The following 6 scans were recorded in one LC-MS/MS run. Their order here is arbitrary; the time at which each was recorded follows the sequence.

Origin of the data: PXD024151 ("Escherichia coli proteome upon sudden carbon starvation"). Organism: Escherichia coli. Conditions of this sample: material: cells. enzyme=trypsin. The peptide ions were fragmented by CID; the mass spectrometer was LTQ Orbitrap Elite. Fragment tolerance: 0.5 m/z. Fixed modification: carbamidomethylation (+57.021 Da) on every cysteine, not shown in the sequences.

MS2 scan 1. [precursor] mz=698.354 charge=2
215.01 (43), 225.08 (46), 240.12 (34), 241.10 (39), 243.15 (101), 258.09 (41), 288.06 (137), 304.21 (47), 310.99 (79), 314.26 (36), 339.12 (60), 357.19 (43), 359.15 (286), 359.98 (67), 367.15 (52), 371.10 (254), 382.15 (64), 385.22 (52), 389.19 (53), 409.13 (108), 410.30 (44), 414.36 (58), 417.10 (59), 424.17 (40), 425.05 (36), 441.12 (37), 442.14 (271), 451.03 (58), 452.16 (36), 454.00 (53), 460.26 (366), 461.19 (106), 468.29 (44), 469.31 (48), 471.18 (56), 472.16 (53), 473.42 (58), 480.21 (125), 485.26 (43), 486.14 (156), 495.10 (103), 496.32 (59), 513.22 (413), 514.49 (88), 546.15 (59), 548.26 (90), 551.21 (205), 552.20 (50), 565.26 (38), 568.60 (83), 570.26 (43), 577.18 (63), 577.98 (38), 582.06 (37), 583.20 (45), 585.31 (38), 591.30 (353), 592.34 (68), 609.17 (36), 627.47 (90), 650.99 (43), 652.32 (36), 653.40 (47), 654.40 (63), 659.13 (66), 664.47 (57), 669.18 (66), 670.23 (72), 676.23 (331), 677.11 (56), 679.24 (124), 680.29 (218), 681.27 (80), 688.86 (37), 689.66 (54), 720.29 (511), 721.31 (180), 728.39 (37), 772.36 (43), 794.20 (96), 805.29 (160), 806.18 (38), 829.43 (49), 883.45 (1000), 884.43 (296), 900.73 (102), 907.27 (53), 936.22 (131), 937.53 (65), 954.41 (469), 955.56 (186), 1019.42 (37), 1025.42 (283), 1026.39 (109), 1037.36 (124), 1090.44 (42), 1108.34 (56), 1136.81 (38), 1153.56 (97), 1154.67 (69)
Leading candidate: LEQAAYEMTALR, probability 99%
Ion assignments: a2 215.01; b2-18 225.08; b2 243.15; y2 288.06; y3 359.15; y3 M+1 359.98; b3 371.10; b4-18 424.17; b4 442.14; y4 460.26; y4 M+1 461.19; a5 485.26; b5-18 495.10; b5 513.22; y5 591.30; y5 M+1 592.34; b6-17 659.13; b6 676.23; b6 M+1 677.11; y6 720.29; y6 M+1 721.31; b7 805.29; b7 M+1 806.18; y7 883.45; y7 M+1 884.43; b8 936.22; y8 954.41; y8 M+1 955.56; b9-18 1019.42; y9 1025.42; y9 M+1 1026.39; b9 1037.36; b10-18 1090.44; b10 1108.34; y10 1153.56; y10 M+1 1154.67
Retention time: 88.2 min

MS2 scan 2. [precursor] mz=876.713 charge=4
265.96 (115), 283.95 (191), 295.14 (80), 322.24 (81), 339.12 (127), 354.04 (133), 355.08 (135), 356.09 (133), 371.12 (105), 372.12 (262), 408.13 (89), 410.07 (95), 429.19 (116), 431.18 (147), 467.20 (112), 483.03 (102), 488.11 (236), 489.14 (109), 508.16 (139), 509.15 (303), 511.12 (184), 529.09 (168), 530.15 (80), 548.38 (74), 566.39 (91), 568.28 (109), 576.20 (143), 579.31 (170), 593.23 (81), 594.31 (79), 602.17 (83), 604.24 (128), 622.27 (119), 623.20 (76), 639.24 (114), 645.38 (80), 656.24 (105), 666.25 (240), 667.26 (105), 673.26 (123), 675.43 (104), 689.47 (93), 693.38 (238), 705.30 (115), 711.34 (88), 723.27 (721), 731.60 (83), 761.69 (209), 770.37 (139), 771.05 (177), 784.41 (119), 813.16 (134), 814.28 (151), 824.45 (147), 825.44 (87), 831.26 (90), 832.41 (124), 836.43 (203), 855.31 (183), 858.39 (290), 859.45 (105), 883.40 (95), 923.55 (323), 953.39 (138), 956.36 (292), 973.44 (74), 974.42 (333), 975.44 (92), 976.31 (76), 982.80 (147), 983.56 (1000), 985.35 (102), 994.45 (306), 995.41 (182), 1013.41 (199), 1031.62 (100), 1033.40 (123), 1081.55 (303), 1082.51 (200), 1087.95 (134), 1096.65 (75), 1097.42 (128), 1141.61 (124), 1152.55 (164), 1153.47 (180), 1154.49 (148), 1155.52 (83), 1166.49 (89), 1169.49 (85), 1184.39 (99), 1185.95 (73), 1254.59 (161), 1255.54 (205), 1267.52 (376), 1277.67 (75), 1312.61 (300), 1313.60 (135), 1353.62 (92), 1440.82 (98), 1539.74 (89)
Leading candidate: (pyro)-QSATGTKTDTPIQKVPQSISVVTAEEMALHQPK, probability 99%
Ion assignments: b4 371.12; y3 372.12; y4 509.15; y5 622.27; b7-18 639.24; y6 693.38; b15(2+) or y14(2+) 770.37; y7 824.45; y7 M+1 825.44; b17(2+) 883.40; y8 953.39; b10-18 956.36; b10 974.42; b10 M+1 975.44; y9 1082.51; y20(2+) 1096.65; y10 1153.47; y10 M+1 1154.49; y11 1254.59; b13 1312.61; b13 M+1 1313.60; y12 1353.62; b14 1440.82; y14 or b15 1539.74
Retention time: 122.9 min

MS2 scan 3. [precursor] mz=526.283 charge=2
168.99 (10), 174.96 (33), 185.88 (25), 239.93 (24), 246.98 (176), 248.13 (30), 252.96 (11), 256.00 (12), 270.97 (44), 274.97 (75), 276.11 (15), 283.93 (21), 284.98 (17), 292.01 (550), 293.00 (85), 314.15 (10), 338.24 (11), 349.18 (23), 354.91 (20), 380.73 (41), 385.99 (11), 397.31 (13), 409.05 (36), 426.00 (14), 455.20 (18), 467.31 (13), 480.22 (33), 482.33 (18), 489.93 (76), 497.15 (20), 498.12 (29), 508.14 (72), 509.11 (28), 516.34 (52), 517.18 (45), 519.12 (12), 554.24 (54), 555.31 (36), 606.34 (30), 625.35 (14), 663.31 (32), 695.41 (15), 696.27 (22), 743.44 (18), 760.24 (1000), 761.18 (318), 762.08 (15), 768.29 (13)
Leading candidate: YKPGSGISSR, probability 99%
Ion assignments: y1 174.96; b2-17 274.97; b2 292.01; y3 349.18; y8(2+) 380.73; y6 606.34; y7 663.31; y8 760.24; y8 M+1 761.18
Retention time: 17.0 min

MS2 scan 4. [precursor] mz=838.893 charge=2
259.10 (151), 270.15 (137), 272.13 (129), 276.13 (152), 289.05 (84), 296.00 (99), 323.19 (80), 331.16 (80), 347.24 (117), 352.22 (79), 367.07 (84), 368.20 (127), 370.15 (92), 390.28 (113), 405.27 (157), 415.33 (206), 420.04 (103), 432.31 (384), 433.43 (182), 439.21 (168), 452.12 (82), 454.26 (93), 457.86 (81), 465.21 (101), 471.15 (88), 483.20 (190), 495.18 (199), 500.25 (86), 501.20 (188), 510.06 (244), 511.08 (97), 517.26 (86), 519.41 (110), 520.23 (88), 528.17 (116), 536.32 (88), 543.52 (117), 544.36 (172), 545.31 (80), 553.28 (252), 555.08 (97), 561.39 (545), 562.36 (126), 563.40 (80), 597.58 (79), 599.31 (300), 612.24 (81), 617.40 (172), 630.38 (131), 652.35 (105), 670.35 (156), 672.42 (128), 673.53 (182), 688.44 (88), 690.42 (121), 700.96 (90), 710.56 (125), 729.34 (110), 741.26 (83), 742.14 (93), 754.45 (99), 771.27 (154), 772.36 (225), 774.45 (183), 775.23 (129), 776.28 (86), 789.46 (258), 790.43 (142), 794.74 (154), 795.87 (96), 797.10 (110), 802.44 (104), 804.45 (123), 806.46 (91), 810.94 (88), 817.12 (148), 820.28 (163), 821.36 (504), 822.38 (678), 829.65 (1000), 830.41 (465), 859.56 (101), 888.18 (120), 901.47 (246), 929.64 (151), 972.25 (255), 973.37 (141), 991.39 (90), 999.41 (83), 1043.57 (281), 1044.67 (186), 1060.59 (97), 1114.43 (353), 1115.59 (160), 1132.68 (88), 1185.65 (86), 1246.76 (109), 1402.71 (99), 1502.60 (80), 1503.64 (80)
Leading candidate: EEESAAAAEVEERTR, probability 99%
Ion assignments: b2 259.10; y2 276.13; b3-18 370.15; y3-17 415.33; y3 432.31; b5-18 528.17; y4-17 544.36; y4-17 M+1 545.31; y4 561.39; y4 M+1 562.36; b6-18 599.31; b6 617.40; b7-18 670.35; y5-18 672.42; b7 688.44; y5 690.42; b8-18 741.26; y14(2+) 774.45; y6 789.46; y6 M+1 790.43; p-18(2+) 829.65; y9-17 1043.57; y9-17 M+1 1044.67; y9 1060.59; y11-17 1185.65; b14 1502.60; b14 M+1 1503.64
Retention time: 57.5 min

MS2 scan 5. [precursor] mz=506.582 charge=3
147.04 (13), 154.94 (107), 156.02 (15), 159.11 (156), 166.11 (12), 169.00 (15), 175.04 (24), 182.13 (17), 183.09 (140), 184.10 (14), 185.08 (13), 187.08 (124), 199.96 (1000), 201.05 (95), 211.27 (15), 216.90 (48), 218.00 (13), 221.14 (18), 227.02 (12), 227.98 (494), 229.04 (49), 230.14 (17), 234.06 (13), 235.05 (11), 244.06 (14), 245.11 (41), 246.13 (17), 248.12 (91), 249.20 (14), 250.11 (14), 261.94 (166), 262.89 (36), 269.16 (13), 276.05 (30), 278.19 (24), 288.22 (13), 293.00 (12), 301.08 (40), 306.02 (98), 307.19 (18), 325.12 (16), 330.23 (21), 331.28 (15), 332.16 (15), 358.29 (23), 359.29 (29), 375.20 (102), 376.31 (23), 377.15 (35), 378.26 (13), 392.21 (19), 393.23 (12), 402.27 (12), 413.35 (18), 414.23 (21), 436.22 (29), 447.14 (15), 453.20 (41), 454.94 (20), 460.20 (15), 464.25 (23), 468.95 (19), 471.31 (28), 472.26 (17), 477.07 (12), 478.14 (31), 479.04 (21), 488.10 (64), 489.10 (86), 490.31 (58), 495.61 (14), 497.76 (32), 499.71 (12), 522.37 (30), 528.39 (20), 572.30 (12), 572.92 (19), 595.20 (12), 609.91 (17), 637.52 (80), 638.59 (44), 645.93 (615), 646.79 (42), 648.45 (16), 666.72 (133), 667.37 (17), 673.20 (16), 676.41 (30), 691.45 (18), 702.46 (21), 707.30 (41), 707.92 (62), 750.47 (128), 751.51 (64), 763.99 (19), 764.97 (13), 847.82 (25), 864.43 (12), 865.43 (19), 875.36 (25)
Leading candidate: NIFQSDHPVAMMK, probability 85%
Ion assignments: a2 199.96; b2 227.98; y2 278.19; b3 375.20; b3 M+1 376.31; y11(2+) 645.93; y6 676.41; y12(2+) 702.46
Retention time: 83.7 min

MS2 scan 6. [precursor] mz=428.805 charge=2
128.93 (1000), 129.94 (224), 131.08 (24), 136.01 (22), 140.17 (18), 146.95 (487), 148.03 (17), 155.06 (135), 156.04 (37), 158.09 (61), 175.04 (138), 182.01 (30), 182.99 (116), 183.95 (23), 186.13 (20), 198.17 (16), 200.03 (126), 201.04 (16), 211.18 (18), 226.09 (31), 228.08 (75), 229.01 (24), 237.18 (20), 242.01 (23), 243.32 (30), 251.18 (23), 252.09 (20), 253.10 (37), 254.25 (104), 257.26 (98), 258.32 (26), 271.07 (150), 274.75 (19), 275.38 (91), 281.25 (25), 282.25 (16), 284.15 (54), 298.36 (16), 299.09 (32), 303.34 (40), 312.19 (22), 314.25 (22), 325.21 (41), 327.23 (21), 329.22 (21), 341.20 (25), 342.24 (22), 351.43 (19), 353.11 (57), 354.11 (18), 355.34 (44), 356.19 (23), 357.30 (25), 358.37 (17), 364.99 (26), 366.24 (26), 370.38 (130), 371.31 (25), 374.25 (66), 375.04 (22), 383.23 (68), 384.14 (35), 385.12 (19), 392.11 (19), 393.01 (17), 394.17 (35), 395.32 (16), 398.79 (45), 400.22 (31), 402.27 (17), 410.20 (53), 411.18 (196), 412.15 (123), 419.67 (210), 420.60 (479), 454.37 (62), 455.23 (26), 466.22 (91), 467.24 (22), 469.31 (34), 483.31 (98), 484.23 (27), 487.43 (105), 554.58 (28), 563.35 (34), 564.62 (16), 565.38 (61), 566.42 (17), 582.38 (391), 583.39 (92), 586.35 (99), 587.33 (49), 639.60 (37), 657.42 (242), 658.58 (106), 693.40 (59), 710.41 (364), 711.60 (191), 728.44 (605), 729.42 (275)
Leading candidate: KAAVLVKK, probability 99%
Ion assignments: y1 146.95; b2-18 182.01; b2-17 182.99; b2 200.03; b3-18 253.10; b3 271.07; b4-17 353.11; b4-17 M+1 354.11; y3 374.25; p-18(2+) 419.67; p-17(2+) 420.60; b5-17 466.22; b5-17 M+1 467.24; b5 483.31; b5 M+1 484.23; y4 487.43; b6-17 565.38; b6-17 M+1 566.42; b6 582.38; b6 M+1 583.39; y5 586.35; y5 M+1 587.33; y6 657.42; y6 M+1 658.58; b7-17 693.40; b7 710.41; b7 M+1 711.60; y7 728.44; y7 M+1 729.42
Retention time: 7.4 min